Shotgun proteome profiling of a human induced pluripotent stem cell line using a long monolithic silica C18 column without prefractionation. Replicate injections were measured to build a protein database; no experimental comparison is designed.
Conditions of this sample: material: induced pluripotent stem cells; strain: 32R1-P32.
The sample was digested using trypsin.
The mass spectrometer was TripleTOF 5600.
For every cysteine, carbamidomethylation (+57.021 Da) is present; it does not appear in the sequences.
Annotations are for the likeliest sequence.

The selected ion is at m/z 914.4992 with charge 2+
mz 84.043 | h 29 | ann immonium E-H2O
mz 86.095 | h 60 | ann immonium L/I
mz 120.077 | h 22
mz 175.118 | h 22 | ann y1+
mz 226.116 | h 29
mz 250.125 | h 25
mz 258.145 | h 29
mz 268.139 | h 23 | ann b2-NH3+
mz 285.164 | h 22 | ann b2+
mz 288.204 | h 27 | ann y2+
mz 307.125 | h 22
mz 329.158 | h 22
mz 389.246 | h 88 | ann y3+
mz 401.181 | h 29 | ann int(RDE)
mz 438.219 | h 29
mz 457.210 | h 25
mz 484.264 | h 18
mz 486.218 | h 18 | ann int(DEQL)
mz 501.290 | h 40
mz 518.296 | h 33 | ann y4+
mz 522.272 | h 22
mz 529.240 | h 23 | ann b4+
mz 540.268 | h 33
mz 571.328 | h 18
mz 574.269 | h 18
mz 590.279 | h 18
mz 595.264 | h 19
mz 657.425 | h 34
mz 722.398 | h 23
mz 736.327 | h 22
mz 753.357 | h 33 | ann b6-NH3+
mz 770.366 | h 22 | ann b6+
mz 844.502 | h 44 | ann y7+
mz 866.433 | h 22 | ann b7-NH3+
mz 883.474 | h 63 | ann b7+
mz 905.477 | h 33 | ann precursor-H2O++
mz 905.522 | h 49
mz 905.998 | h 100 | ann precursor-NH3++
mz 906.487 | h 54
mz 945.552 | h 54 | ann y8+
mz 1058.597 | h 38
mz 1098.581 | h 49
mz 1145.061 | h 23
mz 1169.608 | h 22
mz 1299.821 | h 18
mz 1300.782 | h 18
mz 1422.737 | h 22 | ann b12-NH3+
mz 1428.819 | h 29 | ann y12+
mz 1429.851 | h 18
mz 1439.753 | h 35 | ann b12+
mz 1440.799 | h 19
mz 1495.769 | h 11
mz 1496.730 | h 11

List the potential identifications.
QRDEQLLTNVLETLR (confident, 99%)

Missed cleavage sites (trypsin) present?
The count is 1, after R2.

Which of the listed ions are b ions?
b2, b4, b6, b7 and b12.